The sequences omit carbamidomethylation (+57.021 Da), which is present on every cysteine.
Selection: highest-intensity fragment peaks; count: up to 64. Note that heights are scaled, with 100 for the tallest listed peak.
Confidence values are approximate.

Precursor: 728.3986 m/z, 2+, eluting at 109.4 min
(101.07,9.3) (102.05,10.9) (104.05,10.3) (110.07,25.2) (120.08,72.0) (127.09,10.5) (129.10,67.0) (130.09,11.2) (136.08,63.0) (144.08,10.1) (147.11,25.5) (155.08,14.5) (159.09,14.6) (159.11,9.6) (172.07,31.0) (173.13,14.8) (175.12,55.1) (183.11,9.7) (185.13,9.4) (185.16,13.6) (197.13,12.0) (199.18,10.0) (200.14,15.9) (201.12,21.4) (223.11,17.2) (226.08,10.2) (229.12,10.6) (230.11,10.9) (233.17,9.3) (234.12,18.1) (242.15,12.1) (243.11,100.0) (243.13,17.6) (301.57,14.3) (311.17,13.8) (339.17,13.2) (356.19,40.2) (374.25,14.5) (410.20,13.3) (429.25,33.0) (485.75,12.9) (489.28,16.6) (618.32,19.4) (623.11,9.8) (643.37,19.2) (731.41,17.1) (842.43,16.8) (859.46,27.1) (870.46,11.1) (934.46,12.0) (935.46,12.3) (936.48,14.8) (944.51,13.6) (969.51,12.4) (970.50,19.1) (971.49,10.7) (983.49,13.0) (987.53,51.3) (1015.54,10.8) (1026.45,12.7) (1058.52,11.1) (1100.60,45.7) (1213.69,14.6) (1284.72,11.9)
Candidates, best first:
- (+43.01)-QALLQQLEDAKR: fairly confident, 90%
PTMs: carbamylation on the N-terminus
Theoretical neutral mass: 1454.7841 Da
Mass error: -1.0 ppm
Observed mass: 1454.783 Da
Marked peaks: b2 243.11, y1 175.12, y8 987.53, y9 1100.60, b3 356.19, b1 172.07, y7 859.46, y5 618.32, y8-NH3 970.50, LE internal 243.13, y6 731.41, y7-NH3 842.43, y4 489.28, AK internal 200.14, y10 1213.69, y3 374.25, b3-NH3 339.17, y8-NH3++ 485.75, y8-H2O 969.51, LQ internal 242.15, y11 1284.72, Imm-E 102.05, b2-NH3 226.08, a1 144.08, AL internal 185.13, Imm-Q 101.07

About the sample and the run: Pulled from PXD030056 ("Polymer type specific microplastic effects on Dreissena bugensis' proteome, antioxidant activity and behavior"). Sampled organism(s): Dreissena rostriformis bugensis. Sample details: material: digestive gland. Enzyme: trypsin. MS used: Q Exactive HF-X.